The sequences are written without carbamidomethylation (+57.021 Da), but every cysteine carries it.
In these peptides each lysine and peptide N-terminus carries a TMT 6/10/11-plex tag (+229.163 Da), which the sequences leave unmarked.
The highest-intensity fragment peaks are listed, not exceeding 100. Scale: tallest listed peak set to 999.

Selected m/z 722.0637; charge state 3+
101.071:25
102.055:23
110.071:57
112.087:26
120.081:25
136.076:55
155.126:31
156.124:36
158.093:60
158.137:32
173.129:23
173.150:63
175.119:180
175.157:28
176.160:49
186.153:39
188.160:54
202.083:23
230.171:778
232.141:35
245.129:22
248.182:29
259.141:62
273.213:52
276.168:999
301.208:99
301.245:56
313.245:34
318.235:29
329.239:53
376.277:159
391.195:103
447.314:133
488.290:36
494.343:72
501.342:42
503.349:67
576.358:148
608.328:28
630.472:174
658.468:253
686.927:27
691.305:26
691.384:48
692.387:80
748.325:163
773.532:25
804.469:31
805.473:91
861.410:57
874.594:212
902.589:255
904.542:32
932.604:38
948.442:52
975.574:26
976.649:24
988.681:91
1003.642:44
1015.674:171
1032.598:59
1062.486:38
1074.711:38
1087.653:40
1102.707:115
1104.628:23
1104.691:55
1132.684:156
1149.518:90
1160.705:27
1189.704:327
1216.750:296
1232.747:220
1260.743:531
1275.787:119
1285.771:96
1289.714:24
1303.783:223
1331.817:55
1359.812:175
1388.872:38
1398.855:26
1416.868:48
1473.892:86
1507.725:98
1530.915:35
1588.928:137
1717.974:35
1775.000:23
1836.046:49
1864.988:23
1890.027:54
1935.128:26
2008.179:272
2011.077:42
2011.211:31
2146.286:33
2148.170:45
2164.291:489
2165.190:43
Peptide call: AKPFLSNSLGGQDDTR - almost certain
Modified residues: only the fixed ones
Chemical formula: C88[13C]8H156N24[15N]2O30
Share of listed intensity explained: 50%
Bond coverage: 13 of 15
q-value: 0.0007
Protein match: SH3 and PX domain-containing protein 2B (SH3PXD2B, A1X283)
Location: 804-819
Residues the ladder does not order: P3-F4, Q12-D13
Matched peaks:
276.168  y2
230.171  tag ion
1216.750  b7
902.589  b4
658.468  b2
1303.783  b8
874.594  a4
175.119  y1
630.472  a2
1015.674  b5
748.325  y7
1275.787  a8
1102.707  b6
391.195  y3
301.208  b1
1285.771  b8-H2O
1149.518  y11
1473.892  b10
259.141  y2-NH3
158.093  y1-NH3
861.410  y8
948.442  y9
273.213  a1
1416.868  b9
1074.711  a6
1388.872  a9
1062.486  y10
1530.915  b11
112.087  R-NH3 immonium
691.305  y6
1398.855  b9-H2O
101.071  Q immonium
120.081  F immonium

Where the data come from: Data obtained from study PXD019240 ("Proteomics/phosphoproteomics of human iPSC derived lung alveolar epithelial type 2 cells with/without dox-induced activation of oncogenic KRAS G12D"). The biological material was derived from Homo sapiens. Cleaved with trypsin. MS used: Q Exactive HF-X. Where isotope peaks gave a fragment's charge, it was converted to its singly charged m/z.